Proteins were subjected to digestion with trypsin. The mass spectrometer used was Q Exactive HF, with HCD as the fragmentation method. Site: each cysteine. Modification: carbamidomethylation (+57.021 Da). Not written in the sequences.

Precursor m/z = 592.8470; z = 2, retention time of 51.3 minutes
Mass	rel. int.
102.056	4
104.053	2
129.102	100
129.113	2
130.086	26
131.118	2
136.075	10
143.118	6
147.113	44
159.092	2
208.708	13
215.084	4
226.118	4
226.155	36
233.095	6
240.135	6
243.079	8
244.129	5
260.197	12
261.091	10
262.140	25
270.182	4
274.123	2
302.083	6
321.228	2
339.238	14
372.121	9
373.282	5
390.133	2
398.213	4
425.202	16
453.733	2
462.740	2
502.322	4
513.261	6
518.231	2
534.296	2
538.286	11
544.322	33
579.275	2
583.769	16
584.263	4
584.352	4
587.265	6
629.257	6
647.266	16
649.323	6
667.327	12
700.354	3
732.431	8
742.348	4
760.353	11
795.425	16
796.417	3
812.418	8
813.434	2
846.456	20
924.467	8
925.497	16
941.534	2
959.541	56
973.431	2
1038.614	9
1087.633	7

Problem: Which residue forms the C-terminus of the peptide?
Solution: Lysine, written K.

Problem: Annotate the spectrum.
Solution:
147.11	y1 +K
260.20	y2 +I
373.28	y3 +I
502.32	y4 +E
846.46	y7 +NTE
959.54	y8 +L
1087.63	y9 +K
544.32	y9^2+
226.16	b2 +PK
339.24	b3 +L
812.42	b7
925.50	b8 +I
129.10	y1-H2O
130.09	y1-NH3
941.53	y8-H2O
321.23	b3-H2O
102.06	imm. E

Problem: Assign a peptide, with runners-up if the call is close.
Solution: PKLNTEEIIK
How sure: confident

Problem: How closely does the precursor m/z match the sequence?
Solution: The theoretical value, m/z 592.8479, yields a relative error of -1.5 ppm.